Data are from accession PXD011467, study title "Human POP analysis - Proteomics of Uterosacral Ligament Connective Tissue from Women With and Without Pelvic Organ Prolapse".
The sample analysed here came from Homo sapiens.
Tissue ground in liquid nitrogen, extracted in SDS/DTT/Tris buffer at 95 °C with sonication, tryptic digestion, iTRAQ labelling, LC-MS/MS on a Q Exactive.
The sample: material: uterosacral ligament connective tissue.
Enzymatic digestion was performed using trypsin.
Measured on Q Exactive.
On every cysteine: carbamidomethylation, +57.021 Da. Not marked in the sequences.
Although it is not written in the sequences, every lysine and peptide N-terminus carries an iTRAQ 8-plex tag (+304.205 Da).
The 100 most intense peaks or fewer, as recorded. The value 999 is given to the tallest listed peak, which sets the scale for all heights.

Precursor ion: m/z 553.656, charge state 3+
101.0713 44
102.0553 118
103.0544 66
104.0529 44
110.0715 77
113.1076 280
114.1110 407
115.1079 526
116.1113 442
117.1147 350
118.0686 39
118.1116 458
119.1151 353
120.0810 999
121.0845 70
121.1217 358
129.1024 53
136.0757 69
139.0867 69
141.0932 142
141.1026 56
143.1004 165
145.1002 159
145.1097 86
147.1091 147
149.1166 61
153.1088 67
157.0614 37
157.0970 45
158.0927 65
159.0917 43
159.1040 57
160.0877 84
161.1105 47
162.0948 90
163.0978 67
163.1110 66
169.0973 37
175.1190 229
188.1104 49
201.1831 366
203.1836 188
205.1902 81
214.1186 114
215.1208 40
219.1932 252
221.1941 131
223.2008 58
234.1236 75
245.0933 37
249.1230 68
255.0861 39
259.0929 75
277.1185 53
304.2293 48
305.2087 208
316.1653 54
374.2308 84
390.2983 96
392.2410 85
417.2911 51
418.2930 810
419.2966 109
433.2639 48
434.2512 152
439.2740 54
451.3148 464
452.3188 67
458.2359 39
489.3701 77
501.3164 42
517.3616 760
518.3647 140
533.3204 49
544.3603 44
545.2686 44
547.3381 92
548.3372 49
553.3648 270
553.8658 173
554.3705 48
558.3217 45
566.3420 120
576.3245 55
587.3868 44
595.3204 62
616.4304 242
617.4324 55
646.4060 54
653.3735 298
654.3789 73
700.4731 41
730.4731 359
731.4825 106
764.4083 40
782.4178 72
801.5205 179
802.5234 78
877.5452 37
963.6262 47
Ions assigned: 451.3148 y1, 566.3420 y2, 653.3735 y3, 782.4178 y4, 418.2930 b1, 517.3616 b2, 616.4304 b3, 730.4731 b4, 877.5452 b5, 764.4083 y4-18, 390.2983 a1, 489.3701 a2, 102.0553 immonium E, 305.2087 intact tag, 113.1076 reporter ion, 114.1110 reporter ion, 115.1079 reporter ion, 116.1113 reporter ion, 117.1147 reporter ion, 118.1116 reporter ion, 119.1151 reporter ion, 121.1217 reporter ion, 419.2966 b1 isotope, 452.3188 y1 isotope, 518.3647 b2 isotope, 617.4324 b3 isotope, 654.3789 y3 isotope, 731.4825 b4 isotope
Ranked matches:
1) LVVNFESDK: 0.99
PTMs: only the fixed ones | Calculated mass: 1657.9500 Da | Share of listed intensity explained: 52% | Protein: Protein-glutamine gamma-glutamyltransferase 2 (TGM2, P21980) | Position in protein: 664-672 | Taxon: Homo sapiens | Precursor neutral mass: 1657.946 Da